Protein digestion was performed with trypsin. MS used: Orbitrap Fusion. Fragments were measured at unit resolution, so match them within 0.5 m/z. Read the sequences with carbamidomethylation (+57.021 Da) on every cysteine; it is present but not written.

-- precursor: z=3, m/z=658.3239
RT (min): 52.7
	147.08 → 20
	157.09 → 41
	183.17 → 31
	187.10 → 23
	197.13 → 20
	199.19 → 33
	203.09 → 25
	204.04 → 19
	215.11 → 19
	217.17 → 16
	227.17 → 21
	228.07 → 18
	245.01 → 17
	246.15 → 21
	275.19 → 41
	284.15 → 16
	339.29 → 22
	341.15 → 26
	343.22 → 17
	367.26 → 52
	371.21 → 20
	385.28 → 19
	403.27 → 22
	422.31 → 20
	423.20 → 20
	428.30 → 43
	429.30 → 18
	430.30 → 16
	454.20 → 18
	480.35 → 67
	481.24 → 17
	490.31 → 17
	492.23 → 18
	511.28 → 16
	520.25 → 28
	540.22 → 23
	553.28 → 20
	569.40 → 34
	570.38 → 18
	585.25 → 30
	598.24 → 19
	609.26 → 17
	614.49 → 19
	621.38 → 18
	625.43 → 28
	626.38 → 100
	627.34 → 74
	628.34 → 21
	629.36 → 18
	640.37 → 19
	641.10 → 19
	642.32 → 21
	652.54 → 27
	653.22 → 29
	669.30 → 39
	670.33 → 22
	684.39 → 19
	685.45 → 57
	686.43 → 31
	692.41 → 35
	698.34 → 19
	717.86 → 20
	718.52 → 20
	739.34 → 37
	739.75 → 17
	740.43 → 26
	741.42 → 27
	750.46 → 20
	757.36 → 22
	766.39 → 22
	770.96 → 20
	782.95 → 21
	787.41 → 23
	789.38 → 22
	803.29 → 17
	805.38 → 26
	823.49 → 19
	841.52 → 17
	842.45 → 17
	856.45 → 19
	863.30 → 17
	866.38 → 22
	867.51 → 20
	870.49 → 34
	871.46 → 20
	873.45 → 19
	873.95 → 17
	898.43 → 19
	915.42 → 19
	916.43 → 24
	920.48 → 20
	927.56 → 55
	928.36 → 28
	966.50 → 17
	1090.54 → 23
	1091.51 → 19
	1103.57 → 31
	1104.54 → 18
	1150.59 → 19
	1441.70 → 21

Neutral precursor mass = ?
Mass (neutral) 1971.950 Da, computed as (m/z − 1.00728) × 3.

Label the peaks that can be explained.
147.08: y1, 275.19: y3, 422.31: y4, 569.40: y5, 626.38: y6, 739.34: y7, 870.49: y8, 927.56: y9, 1090.54: y10, 653.22: y12++, 540.22: b5, 669.30: b6, 1103.57: b10, 187.10: y2-NH3, 197.13: b2-NH3, 670.33: b6 iso1, 871.46: y8 iso1, 1091.51: y10 iso1, 1104.54: b10 iso1

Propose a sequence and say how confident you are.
{"VNDPNELTYGMLGFFAGK": 0.99}

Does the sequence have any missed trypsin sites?
None were missed.

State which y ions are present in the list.
y1, y3, y4, y5, y6, y7, y8, y9, y10 and y12.